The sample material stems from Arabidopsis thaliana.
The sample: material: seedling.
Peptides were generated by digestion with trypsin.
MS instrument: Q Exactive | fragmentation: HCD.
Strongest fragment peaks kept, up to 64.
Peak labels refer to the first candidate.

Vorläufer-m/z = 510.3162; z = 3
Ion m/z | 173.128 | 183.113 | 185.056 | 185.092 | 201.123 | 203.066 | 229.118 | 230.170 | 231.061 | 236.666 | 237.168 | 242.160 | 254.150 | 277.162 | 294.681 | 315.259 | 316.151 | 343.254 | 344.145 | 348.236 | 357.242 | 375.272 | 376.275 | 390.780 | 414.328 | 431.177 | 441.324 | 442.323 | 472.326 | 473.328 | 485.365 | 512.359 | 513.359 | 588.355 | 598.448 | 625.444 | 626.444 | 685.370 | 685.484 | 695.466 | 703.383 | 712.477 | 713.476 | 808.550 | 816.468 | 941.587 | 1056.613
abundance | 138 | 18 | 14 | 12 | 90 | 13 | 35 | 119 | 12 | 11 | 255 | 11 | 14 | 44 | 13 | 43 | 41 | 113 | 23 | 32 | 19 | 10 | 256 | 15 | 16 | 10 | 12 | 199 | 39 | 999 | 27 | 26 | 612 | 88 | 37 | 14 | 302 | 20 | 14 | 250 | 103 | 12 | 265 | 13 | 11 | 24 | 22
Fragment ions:
m/z 376.28: y1
m/z 473.33: y2
m/z 237.17: y2²⁺
m/z 588.36: y3
m/z 294.68: y3²⁺
m/z 703.38: y4
m/z 816.47: y5
m/z 343.25: b1
m/z 442.32: b2
m/z 513.36: b3
m/z 626.44: b4
m/z 713.48: b5
m/z 941.59: b7
m/z 1056.61: b8
m/z 685.37: y4-H2O
m/z 695.47: b5-H2O
m/z 808.55: b6-H2O
m/z 315.26: a1
m/z 414.33: a2
m/z 485.37: a3
m/z 598.45: a4
m/z 685.48: a5
m/z 173.13: internal-IS-CO
m/z 183.11: internal-IS-H2O
m/z 201.12: internal-IS
m/z 203.07: internal-DD-CO
m/z 229.12: internal-LD
m/z 231.06: internal-DD
m/z 316.15: internal-SLD
m/z 344.15: internal-LDD
m/z 431.18: internal-SLDD
m/z 230.17: cleaved tag
Candidate: (tmt)-IVAISLDDPK(tmt) (confidence 99%)
Mods: a TMT 6/10/11-plex tag on the N-terminus and a TMT 6/10/11-plex tag on K10; Elemental formula: C64[13C]8H123N13[15N]2O20; Theoretical neutral mass: 1527.9278 Da; Precursor mass error: -0.7 ppm; Share of listed intensity explained: 94%; Precursor neutral mass: 1527.927 Da; Order not shown by the fragments: none